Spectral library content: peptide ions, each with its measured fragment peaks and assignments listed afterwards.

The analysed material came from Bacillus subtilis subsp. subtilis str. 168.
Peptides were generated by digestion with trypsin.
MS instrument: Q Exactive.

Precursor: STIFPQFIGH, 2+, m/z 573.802
[101.0709, 10] Q immonium
[102.0555, 11]
[110.0712, 11] H immonium
[116.0706, 26]
[120.0812, 82] F immonium
[123.1165, 21]
[129.1023, 35]
[130.0867, 22]
[131.1183, 75]
[138.4783, 9]
[143.0819, 11]
[147.1127, 36]
[151.3257, 8]
[156.0768, 36] y1
[161.0921, 23] a2
[171.0771, 22] b2-H2O
[189.0870, 27] b2
[195.0894, 8] y2-H2O
[197.1286, 26]
[210.1168, 43]
[210.1414, 14]
[213.0982, 45] y2
[213.1580, 9]
[215.1389, 53]
[216.1228, 41]
[225.1231, 34]
[226.1185, 26]
[233.1644, 30]
[242.1499, 93]
[243.1333, 34]
[256.1645, 27]
[260.1962, 15]
[284.1615, 100] b3-H2O
[285.5620, 10]
[286.5391, 9]
[302.1717, 18] b3
[304.9784, 11]
[326.1796, 19] y3
[334.1404, 22]
[359.2659, 26]
[360.1635, 38]
[373.1865, 36] int FPQ
[405.2150, 11]
[433.2057, 21]
[473.2492, 9] y4
[486.0092, 12]
[504.2816, 9]
[515.3591, 19]
[518.2951, 9] a5
[546.2902, 22] b5
[698.3618, 40] y6
[791.4624, 70]
[904.5536, 83]
Confidence: very high

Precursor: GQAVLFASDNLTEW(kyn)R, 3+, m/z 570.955
[102.0555, 30] E immonium
[120.0812, 79] F immonium
[129.0661, 27]
[129.1024, 6]
[130.0650, 6]
[136.0758, 17]
[143.1179, 32]
[152.0338, 9]
[158.0923, 10] a2
[159.0917, 33] W immonium
[169.0612, 21] b2-NH3
[171.1131, 19]
[175.1194, 39] y1
[185.1654, 6]
[186.0882, 54] b2
[191.1183, 7]
[197.1289, 70]
[211.7238, 42]
[215.1395, 100]
[225.1229, 23]
[233.1650, 18]
[243.1347, 17]
[257.1240, 30] b3
[262.1183, 8]
[284.1974, 12] int AVL
[298.1178, 10]
[322.1890, 17]
[333.1550, 8]
[356.1946, 7] b4
[365.1974, 12] y2
[405.2204, 10]
[494.2398, 17] y3
[520.2530, 10]
[533.2825, 18]
[584.2485, 35]
[595.2833, 43] y4
[604.3210, 30]
[689.3107, 6]
[706.3340, 16]
[770.3284, 21]
[771.3132, 7]
[822.4062, 7] y6
[835.3754, 24]
[899.3730, 30]
Confidence: high